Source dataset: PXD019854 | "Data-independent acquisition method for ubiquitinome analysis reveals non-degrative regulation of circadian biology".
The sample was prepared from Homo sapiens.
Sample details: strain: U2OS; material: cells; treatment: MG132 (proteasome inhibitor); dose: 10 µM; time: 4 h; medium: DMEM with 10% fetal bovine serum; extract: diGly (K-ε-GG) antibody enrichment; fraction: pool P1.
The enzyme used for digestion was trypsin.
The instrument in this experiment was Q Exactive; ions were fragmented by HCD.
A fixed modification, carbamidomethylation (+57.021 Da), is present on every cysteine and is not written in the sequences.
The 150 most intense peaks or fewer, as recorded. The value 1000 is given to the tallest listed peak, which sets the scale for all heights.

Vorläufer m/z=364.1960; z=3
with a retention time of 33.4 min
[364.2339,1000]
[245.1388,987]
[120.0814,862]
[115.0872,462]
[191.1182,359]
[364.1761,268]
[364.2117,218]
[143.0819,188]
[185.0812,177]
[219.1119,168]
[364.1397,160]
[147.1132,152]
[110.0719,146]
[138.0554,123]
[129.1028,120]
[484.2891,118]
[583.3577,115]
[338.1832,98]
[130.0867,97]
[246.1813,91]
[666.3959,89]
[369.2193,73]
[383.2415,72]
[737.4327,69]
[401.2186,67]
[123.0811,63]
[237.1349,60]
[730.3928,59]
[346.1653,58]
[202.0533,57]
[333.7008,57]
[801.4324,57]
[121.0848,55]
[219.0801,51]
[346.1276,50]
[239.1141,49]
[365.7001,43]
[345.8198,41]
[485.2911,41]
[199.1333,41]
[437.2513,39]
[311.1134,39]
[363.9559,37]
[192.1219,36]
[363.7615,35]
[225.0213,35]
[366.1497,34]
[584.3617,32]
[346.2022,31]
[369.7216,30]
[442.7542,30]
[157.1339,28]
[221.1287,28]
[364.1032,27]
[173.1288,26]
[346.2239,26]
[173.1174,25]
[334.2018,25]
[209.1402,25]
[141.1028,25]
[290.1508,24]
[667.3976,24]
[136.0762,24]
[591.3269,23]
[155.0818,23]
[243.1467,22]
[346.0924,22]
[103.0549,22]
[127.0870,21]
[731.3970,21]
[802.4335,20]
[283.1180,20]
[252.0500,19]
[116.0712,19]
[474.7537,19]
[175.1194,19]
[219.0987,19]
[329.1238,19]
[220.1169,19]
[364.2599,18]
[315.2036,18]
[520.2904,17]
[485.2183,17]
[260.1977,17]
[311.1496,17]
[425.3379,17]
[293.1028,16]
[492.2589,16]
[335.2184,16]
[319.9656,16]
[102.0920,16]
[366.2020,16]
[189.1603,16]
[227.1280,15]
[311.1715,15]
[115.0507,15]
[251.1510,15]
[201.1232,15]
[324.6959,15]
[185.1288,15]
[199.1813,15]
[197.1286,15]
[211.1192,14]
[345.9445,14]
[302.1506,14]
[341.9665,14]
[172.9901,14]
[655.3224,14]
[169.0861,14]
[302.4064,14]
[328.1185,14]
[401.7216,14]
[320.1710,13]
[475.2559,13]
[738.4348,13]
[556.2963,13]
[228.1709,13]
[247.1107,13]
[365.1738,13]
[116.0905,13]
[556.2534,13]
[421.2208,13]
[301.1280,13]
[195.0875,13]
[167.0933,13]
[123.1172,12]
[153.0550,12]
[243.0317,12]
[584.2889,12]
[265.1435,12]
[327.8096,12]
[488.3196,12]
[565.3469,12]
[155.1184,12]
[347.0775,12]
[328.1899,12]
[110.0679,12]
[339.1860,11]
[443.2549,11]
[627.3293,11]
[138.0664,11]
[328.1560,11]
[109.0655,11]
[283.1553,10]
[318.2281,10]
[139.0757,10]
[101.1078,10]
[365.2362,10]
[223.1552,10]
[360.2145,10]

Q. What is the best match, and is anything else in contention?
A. AAFAM[Oxidation]VTHVK
Probability: 0.99
Also possible: nothing close

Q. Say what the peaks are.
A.
| m/z | ion |
|---|---|
| 101.11 | immonium K |
| 110.07 | immonium H |
| 115.09 | a2 |
| 116.09 | a2 M+1 |
| 120.08 | immonium F |
| 121.08 | immonium F M+1 |
| 129.10 | y1-18 |
| 130.09 | y1-17 |
| 143.08 | b2 |
| 147.11 | y1 |
| 228.17 | y2-18 |
| 246.18 | y2 |
| 290.15 | b3 |
| 320.17 | int. VTH-18 |
| 338.18 | int. VTH |
| 339.19 | int. VTH M+1 |
| 366.15 | int. FAM[Oxidation] |
| 369.22 | y7-64^2+ |
| 369.72 | y7-64^2+ M+1 |
| 383.24 | y3 |
| 401.22 | y7^2+ |
| 401.72 | y7^2+ M+1 |
| 437.25 | int. VTHV |
| 442.75 | y8-64^2+ |
| 443.25 | y8-64^2+ M+1 |
| 474.75 | y8^2+ |
| 475.26 | y8^2+ M+1 |
| 484.29 | y4 |
| 485.22 | int. M[Oxidation]VTH |
| 485.29 | y4 M+1 |
| 565.35 | y5-18 |
| 583.36 | y5 |
| 584.36 | y5 M+1 |
| 666.40 | y6-64 |
| 667.40 | y6-64 M+1 |
| 730.39 | y6 |
| 731.40 | y6 M+1 |
| 737.43 | y7-64 |
| 738.43 | y7-64 M+1 |
| 801.43 | y7 |
| 802.43 | y7 M+1 |